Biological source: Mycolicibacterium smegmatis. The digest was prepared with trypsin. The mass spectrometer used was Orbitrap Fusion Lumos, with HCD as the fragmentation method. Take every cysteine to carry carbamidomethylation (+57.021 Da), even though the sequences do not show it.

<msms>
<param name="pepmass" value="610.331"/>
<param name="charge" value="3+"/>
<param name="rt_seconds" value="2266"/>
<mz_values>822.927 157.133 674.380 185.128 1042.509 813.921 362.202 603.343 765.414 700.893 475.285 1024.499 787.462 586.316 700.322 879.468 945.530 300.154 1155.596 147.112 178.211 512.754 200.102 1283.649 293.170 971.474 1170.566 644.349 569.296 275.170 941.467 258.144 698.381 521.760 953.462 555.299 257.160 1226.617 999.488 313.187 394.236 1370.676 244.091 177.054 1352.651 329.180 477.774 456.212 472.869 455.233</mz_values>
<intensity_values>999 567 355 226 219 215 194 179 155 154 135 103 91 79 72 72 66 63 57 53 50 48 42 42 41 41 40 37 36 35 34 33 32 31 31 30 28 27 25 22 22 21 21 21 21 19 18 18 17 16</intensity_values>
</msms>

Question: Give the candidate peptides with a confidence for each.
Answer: ALDELRADGTLAQISQK
Conf.: 0.99

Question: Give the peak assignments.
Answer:
- 147.112: y1
- 157.133: a2
- 185.128: b2
- 200.102: internal-AQ
- 244.091: internal-ADG
- 257.160: y2-H2O
- 258.144: y2-NH3
- 275.170: y2
- 293.170: y5-H2O++
- 300.154: b3
- 313.187: internal-LAQ
- 329.180: y6-NH3++
- 362.202: y3
- 394.236: y7++
- 475.285: y4
- 512.754: b10-H2O++
- 521.760: b10++
- 569.296: b11-H2O++
- 586.316: y5-NH3
- 603.343: y5
- 644.349: y12++
- 674.380: y6
- 698.381: b6
- 700.893: y13++
- 765.414: y14++
- 787.462: y7
- 813.921: y15-H2O++
- 822.927: y15++
- 879.468: y16++
- 941.467: b9
- 945.530: y9
- 1024.499: b10-H2O
- 1042.509: b10
- 1155.596: b11

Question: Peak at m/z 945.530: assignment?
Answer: The peak at m/z 945.530 comes from y9, that is, the last 9 residues (GTLAQISQK), charge 1+.

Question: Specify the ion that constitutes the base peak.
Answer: At m/z 822.927 the ion is y15++, which denotes the last 15 residues (DELRADGTLAQISQK), charge 2+.